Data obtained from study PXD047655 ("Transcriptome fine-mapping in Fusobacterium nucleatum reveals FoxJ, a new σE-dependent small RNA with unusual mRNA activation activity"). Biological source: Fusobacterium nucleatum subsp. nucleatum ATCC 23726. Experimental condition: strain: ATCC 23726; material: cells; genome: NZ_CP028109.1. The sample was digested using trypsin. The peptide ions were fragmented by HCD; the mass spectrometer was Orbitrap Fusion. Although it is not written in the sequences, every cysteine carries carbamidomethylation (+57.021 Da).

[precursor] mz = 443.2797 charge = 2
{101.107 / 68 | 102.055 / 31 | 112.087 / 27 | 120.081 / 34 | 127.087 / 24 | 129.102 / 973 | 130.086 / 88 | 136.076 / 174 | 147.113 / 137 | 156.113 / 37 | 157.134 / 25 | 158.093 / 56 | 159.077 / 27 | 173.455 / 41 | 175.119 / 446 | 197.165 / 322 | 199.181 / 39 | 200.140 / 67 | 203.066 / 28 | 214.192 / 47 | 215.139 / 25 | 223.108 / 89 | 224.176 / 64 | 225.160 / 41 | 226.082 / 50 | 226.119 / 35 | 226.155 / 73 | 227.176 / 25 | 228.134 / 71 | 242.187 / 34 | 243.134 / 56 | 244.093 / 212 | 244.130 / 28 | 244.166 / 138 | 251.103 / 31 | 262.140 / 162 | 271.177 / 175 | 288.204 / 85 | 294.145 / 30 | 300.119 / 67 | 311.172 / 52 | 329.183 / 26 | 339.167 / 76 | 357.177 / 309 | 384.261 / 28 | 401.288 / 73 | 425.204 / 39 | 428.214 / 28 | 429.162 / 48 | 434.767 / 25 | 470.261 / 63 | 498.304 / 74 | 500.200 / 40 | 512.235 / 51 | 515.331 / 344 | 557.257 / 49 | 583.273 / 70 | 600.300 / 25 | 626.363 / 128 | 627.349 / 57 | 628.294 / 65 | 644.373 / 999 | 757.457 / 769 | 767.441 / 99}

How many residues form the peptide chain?
A total of 7 residues.

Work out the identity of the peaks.
a1 101.107
imm(E) 102.055
imm(R-NH3) 112.087
y1-NH3 158.093
y1 175.119
internal II-CO 199.181
internal NI-CO 200.140
a2 214.192
internal IE-CO 215.139
b2-H2O 224.176
b2-NH3 225.160
internal EN-H2O 226.082
internal II 227.176
internal NI 228.134
b2 242.187
internal IE 243.134
internal EN 244.093
y2-NH3 271.177
y2 288.204
internal IEN-H2O 339.167
internal IEN 357.177
y3-NH3 384.261
y3 401.288
precursor-NH3^2+ 434.767
internal IENI 470.261
y4-NH3 498.304
y4 515.331
y5-H2O 626.363
y5-NH3 627.349
y5 644.373
y6 757.457

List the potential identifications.
* KIENIIR (0.99)
Probably co-isolated: KPSDEAIASYDK (3+, m/z 441.89): y1 147.113, b2 226.155, y2 262.140, y3 425.204, b4 428.214, y4 512.235, b5 557.257, y5 583.273, b6 628.294